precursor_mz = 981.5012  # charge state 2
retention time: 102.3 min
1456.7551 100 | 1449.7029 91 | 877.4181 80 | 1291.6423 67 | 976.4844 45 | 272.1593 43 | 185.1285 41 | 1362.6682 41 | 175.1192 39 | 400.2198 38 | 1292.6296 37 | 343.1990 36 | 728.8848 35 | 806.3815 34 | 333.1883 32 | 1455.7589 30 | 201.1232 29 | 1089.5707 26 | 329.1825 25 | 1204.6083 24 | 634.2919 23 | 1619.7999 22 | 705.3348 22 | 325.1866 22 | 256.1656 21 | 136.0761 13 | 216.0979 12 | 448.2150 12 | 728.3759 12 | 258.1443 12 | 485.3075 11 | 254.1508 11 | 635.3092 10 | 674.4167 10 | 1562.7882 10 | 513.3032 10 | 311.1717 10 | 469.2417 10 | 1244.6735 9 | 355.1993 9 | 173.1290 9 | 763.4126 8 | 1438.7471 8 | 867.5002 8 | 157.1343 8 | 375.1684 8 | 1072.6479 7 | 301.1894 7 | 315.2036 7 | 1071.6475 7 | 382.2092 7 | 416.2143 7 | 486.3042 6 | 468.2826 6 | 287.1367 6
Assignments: a2 (157.13) | int LS-CO (173.13) | y1 (175.12) | b2 (185.13) | int LS (201.12) | int ASG (216.10) | int LSA-H2O (254.15) | b3 (256.17) | int SGL (258.14) | int LSA (272.16) | int AASG (287.14) | a4 (315.20) | b4-H2O (325.19) | int ASGL (329.18) | y3 (333.19) | b4 (343.20) | b5-H2O (382.21) | b5 (400.22) | y4 (448.22) | a6 (485.31) | b6 (513.30) | y5 (634.29) | y6 (705.33) | y7 (806.38) | y8 (877.42) | y9 (976.48) | y10 (1089.57) | y11 (1204.61) | y12 (1291.64) | y13 (1362.67) | y14 (1449.70) | y15 (1562.79) | y16 (1619.80)
Putative peptide: IAASGLSASDLVATAWDSAR
Assignment confidence: very strong
Modifications: none | Molecular formula: C84H136N24O30 | Error: +1.2 ppm | Cleavages seen: 17 of 19 | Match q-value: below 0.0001 | From protein: Catalase-peroxidase (katG, A1B4Z0) | Location: 456-475 | Species: Paracoccus denitrificans | Order taken from the database: I1-A2, S18-A19

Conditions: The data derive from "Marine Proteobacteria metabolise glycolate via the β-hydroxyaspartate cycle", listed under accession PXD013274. The sample under study is from Paracoccus denitrificans PD1222. Conditions of this sample: strain: PD1222; material: cells; time: mid-exponential phase; extract: SDS lysate, tryptic peptides (SP3). Protein digestion was performed with trypsin. The peptides were measured on Q Exactive.